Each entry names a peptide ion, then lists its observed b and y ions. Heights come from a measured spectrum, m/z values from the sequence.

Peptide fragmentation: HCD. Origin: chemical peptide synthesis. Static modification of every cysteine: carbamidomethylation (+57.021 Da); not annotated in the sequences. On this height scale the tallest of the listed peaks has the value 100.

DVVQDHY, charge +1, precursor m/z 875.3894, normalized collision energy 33
182.081 (2) [y1] | 215.103 (33) [b2] | 314.171 (20) [b3] | 319.140 (100) [y2] | 434.167 (45) [y3] | 442.230 (6) [b4]
557.257 (10) [b5] | 562.226 (24) [y4] | 661.294 (23) [y5] | 694.315 (30) [b6] | 760.362 (9) [y6]

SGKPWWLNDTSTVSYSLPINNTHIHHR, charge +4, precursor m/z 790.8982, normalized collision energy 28
175.119 (24) [y1] | 273.156 (7) [b3] | 312.178 (12) [y2] | 371.687 (2) [b6++] | 413.555 (2) [y10+++] | 449.237 (19) [y3]
514.760 (7) [y8++] | 542.764 (5) [b9++] | 556.288 (7) [b5] | 562.321 (10) [y4] | 619.829 (100) [y10++] | 676.371 (26) [y11++]
699.380 (14) [y5] | 719.887 (45) [y12++] | 742.367 (12) [b6] | 800.427 (7) [y6] | 801.418 (33) [y13++] | 844.934 (93) [y14++]
855.451 (7) [b7] | 894.469 (19) [y15++] | 905.426 (5) [b16++] | 914.470 (5) [y7] | 944.992 (14) [y16++] | 969.494 (5) [b8]
988.508 (12) [y17++] | 1028.513 (5) [y8] | 1039.032 (5) [y18++] | 1084.521 (7) [b9] | 1185.569 (5) [b10] | 1238.650 (19) [y10]
1722.812 (2) [b15]

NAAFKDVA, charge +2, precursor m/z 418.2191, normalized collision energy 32
186.087 (100) [b2] | 189.123 (10) [y2] | 257.124 (32) [b3] | 304.150 (4) [y3] | 432.245 (88) [y4] | 579.314 (68) [y5]
647.315 (26) [b6] | 650.351 (32) [y6] | 721.388 (7) [y7]

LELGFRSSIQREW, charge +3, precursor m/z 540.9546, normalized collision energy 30
205.097 (5) [y1] | 243.134 (21) [b2] | 531.278 (1) [y8++] | 604.812 (5) [y9++] | 618.299 (3) [y4] | 633.323 (45) [y10++]
689.865 (100) [y11++] | 731.383 (1) [y5] | 754.386 (46) [y12++] | 905.448 (1) [y7]